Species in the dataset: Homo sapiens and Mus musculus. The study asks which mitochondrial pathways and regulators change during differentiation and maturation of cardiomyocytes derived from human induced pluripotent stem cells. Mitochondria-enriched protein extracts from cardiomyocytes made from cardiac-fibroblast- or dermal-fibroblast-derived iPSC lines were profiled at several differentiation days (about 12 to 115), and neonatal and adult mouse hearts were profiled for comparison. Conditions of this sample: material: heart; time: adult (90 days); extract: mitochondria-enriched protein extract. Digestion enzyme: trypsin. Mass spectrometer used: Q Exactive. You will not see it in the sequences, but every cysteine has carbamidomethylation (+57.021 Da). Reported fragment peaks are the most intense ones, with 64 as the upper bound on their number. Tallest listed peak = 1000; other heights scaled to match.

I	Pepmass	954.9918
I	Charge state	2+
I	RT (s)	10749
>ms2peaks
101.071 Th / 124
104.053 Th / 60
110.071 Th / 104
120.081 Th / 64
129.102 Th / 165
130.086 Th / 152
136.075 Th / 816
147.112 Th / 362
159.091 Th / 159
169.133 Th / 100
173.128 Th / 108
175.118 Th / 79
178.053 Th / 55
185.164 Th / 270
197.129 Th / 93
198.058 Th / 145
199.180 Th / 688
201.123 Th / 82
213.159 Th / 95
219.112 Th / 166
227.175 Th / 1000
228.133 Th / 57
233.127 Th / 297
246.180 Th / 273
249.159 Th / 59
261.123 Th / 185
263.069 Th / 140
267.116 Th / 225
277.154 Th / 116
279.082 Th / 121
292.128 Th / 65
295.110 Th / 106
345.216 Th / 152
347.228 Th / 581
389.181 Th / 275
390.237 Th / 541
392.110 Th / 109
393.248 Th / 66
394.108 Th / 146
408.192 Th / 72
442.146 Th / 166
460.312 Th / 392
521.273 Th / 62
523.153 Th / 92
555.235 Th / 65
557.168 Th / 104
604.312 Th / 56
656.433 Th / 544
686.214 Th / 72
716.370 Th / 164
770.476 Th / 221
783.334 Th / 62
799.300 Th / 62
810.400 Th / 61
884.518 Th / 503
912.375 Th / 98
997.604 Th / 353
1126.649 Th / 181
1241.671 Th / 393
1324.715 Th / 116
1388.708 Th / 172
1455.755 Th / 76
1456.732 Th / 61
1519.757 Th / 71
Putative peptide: ILYMM[Oxidation]DEINNPVLTVK
P(correct): 99%
Close rivals: none in contention
Theoretical neutral mass: 1907.9737 Da; Explained intensity: 81%; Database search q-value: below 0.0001; Neutral mass: 1907.969 Da; Order not shown by the fragments: P11-V12
Fragment ions: 147.112 y1; 246.180 y2; 347.228 y3; 460.312 y4; 656.433 y6; 770.476 y7; 884.518 y8; 997.604 y9; 1126.649 y10; 1241.671 y11; 1388.708 y12; 1519.757 y13; 227.175 b2; 390.237 b3; 521.273 b4; 783.334 b6; 912.375 b7; 129.102 y1-H2O; 130.086 y1-NH3; 1324.715 y12-CH4SO; 1455.755 y13-CH4SO; 604.312 b5-CH4SO; 199.180 a2; 169.133 internal PV-CO; 173.128 internal TV-CO; 185.164 internal VL-CO; 197.129 internal PV; 201.123 internal TV; 213.159 internal VL; 228.133 internal IN; 249.159 internal LY-CO; 263.069 internal M[Oxidation]D; 267.116 internal YM-CO; 277.154 internal LY; 279.082 internal MM[Oxidation]; 295.110 internal YM; 392.110 internal M[Oxidation]DE; 394.108 internal MM[Oxidation]D; 408.192 internal LYM; 442.146 internal YMM[Oxidation]; 523.153 internal MM[Oxidation]DE; 557.168 internal YMM[Oxidation]D; 104.053 Imm-M; 136.075 Imm-Y